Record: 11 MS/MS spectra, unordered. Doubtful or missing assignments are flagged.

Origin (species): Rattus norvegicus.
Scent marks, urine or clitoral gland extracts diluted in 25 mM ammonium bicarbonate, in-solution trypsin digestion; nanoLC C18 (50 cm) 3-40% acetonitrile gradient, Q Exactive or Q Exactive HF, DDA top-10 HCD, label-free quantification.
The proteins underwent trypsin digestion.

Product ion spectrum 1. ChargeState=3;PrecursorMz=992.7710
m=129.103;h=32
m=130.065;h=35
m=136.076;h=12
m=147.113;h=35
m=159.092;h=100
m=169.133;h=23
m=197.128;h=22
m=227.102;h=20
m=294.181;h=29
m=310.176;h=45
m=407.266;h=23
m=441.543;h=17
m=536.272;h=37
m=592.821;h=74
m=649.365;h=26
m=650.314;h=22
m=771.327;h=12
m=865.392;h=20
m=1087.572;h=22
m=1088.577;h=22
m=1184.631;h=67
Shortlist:
- KPEDWDEEM(+15.99)DGEWEPPVIQNPEYK, probable
Cleavages seen: 7 of 23
Identified fragments:
129.103: y1-H2O
136.076: immonium Y
147.113: y1
159.092: immonium W
169.133: int. PV-CO
197.128: int. PV
227.102: b4-NH3^2+
294.181: int. PPV
310.176: y2
407.266: int. PPVI
536.272: y4
592.821: y10^2+
649.365: int. PPVIQN
650.314: y5
771.327: b6
1087.572: y9
1088.577: y9 isotope
1184.631: y10

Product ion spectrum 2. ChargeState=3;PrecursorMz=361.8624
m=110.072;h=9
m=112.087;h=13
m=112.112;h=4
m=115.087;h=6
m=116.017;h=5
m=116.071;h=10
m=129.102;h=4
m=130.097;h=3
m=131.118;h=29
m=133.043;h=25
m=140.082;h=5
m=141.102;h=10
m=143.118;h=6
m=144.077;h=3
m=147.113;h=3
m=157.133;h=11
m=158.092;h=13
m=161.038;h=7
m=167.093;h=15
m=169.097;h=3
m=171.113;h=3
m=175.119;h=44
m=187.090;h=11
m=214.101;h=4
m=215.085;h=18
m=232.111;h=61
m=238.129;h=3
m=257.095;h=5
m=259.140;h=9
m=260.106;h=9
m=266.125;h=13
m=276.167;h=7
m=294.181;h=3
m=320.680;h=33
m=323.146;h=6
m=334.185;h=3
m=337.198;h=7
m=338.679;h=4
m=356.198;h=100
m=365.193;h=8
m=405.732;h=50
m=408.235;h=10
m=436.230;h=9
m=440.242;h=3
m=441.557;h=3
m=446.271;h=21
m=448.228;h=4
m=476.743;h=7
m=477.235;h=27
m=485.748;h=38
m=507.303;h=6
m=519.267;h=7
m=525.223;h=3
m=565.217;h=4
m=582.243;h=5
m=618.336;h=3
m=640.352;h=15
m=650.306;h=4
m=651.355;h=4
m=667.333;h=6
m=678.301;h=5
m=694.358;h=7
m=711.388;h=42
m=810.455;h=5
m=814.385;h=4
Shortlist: unassigned

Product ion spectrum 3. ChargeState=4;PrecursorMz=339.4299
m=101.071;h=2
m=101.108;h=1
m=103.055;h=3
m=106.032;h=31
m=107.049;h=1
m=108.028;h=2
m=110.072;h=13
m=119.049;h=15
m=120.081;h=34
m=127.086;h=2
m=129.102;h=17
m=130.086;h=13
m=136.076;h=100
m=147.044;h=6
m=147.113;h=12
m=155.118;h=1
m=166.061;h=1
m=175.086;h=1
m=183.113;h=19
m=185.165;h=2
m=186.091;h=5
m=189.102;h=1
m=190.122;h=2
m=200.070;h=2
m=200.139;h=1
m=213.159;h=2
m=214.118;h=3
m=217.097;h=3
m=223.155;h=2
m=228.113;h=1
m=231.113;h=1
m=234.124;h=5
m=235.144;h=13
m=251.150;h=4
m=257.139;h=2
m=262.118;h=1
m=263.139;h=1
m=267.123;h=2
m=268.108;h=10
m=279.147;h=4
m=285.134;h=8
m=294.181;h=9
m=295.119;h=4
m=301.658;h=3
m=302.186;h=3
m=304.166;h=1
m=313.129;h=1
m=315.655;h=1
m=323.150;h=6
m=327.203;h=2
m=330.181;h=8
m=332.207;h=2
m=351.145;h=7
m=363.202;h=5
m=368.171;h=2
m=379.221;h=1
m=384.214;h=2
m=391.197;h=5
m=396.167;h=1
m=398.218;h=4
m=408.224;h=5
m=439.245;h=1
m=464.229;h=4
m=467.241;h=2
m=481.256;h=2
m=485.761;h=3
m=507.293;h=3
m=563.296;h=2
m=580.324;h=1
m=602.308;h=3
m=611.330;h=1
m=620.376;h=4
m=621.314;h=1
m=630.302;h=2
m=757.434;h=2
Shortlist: no peptide assigned

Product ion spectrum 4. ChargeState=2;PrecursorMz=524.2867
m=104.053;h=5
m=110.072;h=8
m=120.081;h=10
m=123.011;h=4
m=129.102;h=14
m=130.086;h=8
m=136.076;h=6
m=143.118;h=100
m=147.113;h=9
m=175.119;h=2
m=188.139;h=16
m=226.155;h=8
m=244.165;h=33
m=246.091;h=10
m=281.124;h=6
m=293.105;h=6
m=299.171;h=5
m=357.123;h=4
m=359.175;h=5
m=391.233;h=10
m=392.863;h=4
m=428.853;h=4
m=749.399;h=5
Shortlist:
- KKMDPGFPK, favoured
Identified fragments:
104.053: immonium M
120.081: immonium F
129.102: y1-H2O
130.086: y1-NH3
147.113: y1
226.155: y2-H2O
244.165: y2
391.233: y3

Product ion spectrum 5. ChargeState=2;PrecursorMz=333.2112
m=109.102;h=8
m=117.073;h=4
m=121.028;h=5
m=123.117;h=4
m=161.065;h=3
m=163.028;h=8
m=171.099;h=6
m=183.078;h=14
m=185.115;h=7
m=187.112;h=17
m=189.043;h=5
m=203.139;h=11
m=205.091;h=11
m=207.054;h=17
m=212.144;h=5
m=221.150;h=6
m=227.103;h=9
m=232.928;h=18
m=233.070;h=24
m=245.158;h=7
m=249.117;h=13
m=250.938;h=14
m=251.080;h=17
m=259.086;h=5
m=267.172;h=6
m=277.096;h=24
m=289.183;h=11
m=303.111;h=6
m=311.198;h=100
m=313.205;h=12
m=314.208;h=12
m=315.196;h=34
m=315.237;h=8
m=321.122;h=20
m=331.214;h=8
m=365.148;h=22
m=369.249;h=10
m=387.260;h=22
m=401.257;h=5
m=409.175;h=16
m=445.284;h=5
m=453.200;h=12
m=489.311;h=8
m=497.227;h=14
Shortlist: none found

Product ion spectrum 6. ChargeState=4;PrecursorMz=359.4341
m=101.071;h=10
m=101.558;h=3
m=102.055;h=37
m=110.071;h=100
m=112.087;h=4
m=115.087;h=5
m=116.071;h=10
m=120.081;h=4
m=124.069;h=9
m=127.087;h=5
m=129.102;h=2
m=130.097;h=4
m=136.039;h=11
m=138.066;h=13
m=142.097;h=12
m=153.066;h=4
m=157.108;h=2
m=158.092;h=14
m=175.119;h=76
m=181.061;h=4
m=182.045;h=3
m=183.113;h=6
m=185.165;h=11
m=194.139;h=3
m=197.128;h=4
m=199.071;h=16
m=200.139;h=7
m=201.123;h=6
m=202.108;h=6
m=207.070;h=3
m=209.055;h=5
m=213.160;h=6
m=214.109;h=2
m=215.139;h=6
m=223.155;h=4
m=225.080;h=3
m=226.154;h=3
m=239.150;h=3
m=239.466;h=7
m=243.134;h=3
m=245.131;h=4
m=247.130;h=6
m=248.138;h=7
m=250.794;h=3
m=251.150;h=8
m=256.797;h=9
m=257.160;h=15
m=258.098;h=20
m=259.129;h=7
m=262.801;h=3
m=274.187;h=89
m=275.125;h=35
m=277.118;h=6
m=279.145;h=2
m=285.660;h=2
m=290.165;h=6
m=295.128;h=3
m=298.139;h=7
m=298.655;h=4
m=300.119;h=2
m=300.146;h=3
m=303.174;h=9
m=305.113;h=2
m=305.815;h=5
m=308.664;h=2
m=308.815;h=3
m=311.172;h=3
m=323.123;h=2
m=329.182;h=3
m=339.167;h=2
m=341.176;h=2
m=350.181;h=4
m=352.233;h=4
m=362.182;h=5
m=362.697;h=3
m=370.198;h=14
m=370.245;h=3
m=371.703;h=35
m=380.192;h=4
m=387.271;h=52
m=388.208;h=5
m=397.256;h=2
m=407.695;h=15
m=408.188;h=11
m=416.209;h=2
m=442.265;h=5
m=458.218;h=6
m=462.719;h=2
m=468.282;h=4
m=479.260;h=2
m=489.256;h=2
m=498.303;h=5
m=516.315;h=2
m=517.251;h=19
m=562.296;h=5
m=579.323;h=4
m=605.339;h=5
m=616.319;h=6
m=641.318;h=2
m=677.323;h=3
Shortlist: unknown

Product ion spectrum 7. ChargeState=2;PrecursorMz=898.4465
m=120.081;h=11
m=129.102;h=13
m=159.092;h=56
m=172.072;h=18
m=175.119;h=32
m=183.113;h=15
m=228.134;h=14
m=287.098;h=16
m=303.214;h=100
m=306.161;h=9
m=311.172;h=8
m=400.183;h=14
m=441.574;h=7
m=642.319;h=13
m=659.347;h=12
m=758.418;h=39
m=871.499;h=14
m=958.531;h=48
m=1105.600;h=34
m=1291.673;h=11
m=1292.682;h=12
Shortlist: none found

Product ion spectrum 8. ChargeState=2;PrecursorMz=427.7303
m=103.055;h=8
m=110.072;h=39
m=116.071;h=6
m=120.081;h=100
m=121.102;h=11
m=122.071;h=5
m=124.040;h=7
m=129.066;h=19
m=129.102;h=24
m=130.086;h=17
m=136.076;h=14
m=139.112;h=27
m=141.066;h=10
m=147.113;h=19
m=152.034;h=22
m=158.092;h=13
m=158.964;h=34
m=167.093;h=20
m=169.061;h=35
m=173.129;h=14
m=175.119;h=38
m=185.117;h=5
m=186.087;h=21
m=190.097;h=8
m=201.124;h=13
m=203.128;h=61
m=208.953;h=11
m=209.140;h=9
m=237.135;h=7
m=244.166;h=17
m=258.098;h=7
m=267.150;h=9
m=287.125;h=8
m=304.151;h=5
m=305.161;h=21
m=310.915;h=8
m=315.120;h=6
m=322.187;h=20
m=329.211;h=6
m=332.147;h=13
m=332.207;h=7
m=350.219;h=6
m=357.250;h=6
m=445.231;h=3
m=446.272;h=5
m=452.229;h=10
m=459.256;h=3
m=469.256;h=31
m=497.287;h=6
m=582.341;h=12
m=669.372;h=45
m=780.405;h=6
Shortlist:
- GQSLFFR, probable
Cleavages seen: 5 of 6
Identified fragments:
120.081: immonium F
158.092: a2
169.061: b2-NH3
175.119: y1
186.087: b2
305.161: y2-NH3
322.187: y2
452.229: y3-NH3
469.256: y3
582.341: y4
669.372: y5
780.405: y6-NH3

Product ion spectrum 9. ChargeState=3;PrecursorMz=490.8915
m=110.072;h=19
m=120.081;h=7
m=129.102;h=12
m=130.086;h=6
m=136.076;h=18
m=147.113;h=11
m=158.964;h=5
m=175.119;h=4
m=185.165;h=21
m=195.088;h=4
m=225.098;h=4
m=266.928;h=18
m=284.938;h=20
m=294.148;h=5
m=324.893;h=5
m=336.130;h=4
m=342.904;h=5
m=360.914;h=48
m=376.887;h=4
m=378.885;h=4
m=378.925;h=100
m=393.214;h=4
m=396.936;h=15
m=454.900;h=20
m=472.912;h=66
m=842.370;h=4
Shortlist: no reliable match

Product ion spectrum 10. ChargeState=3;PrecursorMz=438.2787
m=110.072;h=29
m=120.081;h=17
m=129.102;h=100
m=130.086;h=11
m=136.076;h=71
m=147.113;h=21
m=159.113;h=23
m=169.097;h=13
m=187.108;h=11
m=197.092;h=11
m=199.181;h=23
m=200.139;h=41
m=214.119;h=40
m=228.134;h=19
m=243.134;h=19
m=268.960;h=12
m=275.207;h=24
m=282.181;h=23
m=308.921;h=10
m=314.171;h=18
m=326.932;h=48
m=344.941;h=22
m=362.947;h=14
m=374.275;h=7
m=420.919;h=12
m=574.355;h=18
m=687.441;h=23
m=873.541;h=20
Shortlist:
- VNLLSVLEAVKK, secure
Cleavages seen: 7 of 11
Identified fragments:
129.102: y1-H2O
130.086: y1-NH3
147.113: y1
197.092: b2-NH3
214.119: b2
275.207: y2
314.171: int. LEA
374.275: y3
574.355: y5
687.441: y6
873.541: y8

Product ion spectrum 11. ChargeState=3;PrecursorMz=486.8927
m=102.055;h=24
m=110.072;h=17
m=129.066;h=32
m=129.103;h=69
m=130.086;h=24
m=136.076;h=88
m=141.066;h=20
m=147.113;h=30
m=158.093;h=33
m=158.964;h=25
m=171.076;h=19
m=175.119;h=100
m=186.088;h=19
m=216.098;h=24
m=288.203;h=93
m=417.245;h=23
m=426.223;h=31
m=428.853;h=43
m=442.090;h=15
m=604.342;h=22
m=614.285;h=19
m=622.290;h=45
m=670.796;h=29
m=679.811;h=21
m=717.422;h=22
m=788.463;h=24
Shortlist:
- TNYNDRYDEIR, probable
Cleavages seen: 5 of 10
Identified fragments:
102.055: immonium E
136.076: immonium Y
158.093: y1-NH3
175.119: y1
216.098: b2
288.203: y2
417.245: y3
426.223: y6^2+
622.290: y9^2+
670.796: y10-NH3^2+